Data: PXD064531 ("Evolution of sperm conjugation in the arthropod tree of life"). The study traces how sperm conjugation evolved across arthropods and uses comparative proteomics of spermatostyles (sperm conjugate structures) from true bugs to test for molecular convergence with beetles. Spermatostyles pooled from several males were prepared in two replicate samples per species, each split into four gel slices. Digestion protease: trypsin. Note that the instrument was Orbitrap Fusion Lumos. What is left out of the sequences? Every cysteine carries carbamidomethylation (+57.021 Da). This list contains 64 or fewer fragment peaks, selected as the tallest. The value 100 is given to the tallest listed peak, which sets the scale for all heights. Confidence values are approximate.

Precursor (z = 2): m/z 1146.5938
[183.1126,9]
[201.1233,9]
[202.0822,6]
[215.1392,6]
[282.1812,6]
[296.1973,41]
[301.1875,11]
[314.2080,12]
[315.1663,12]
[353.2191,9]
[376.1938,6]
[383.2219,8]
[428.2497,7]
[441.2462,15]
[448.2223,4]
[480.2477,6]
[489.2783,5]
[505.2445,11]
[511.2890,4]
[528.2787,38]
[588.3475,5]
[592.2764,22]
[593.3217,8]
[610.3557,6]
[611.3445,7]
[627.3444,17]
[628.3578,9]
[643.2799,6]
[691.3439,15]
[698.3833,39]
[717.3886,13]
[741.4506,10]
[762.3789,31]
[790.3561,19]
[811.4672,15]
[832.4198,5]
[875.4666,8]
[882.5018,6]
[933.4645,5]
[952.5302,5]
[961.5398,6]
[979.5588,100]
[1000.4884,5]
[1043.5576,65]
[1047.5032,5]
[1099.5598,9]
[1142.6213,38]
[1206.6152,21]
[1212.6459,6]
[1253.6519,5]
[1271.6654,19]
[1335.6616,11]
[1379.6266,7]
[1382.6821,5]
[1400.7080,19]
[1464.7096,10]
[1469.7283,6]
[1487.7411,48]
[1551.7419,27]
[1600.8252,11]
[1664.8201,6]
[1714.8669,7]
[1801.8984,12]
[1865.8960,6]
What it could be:
- VTLLSNLSEEYPAIAVSGM(+15.99)GPK, 99%
Elemental formula: C101H166N24O34S
Calculated monoisotopic mass: 2291.1719 Da
Precursor mass error: +0.5 ppm
Explained intensity: 83%
Bond coverage: 16 of 21
Neutral mass: 2291.173 Da
Residues the ladder does not order: V1-T2, S5-N6, P12-A13, G20-K22
Marked peaks: 301.1875 is y_3 | 448.2223 is y_4 | 505.2445 is y_5 | 592.2764 is y_6 | 691.3439 is y_7 | 762.3789 is y_8 | 875.4666 is y_9 | 1043.5576 is y_11 | 1206.6152 is y_12 | 1335.6616 is y_13 | 1464.7096 is y_14 | 1551.7419 is y_15 | 1664.8201 is y_16 | 1865.8960 is y_18 | 201.1233 is b_2 | 314.2080 is b_3 | 741.4506 is b_7 | 441.2462 is y_5-CH4SO | 528.2787 is y_6-CH4SO | 627.3444 is y_7-CH4SO | 698.3833 is y_8-CH4SO | 811.4672 is y_9-CH4SO | 882.5018 is y_10-CH4SO | 979.5588 is y_11-CH4SO | 1142.6213 is y_12-CH4SO | 1271.6654 is y_13-CH4SO | 1400.7080 is y_14-CH4SO | 1487.7411 is y_15-CH4SO | 1600.8252 is y_16-CH4SO | 1714.8669 is y_17-CH4SO | 1801.8984 is y_18-CH4SO | 183.1126 is b_2-H2O | 296.1973 is b_3-H2O | 610.3557 is b_6-H2O | 611.3445 is b_6-NH3 | 202.0822 is int(SN) | 215.1392 is int(TL) | 282.1812 is int(PAI) | 315.1663 is int(LSN) | 353.2191 is int(PAIA) | 428.2497 is int(LLSN)
Likely interfering peptide: LYNDHFPLVIWQTGSGTQSNMNTNEVISNR (3+), giving 376.1938 is y_3 | 489.2783 is y_4 | 588.3475 is y_5 | 643.2799 is b_5 | 717.3886 is y_6 | 790.3561 is b_6 | 1000.4884 is b_8 | 1099.5598 is b_9 | 1212.6459 is b_10